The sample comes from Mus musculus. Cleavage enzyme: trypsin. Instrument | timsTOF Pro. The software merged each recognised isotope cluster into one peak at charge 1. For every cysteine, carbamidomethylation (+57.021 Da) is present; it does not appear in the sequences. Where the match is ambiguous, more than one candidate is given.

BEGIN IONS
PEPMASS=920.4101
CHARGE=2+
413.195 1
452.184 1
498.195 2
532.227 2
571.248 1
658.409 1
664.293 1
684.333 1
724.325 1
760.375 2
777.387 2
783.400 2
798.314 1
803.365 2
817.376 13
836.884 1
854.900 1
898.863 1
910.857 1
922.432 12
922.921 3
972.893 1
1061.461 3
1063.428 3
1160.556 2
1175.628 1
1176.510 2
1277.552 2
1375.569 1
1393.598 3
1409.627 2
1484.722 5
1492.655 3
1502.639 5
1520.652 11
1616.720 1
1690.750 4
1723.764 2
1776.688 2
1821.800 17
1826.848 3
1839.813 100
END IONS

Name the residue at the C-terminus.
M = methionine.

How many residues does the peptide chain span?
Length: 16 residues.

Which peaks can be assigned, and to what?
664.293 y6+, 777.387 y7+, 498.195 b5+, 798.314 b7+, 1063.428 b9+, 532.227 b9++, 1176.510 b10+, 1277.552 b11+, 1520.652 b13+, 817.376 b14++, 1690.750 b15+, 1375.569 b12-NH3+, 1502.639 b13-H2O+, 1616.720 b14-NH3+, 836.884 b15-H2O++, 1492.655 a13+

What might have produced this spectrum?
  EGSSHNWQHITDQIGM (confidence 0.99)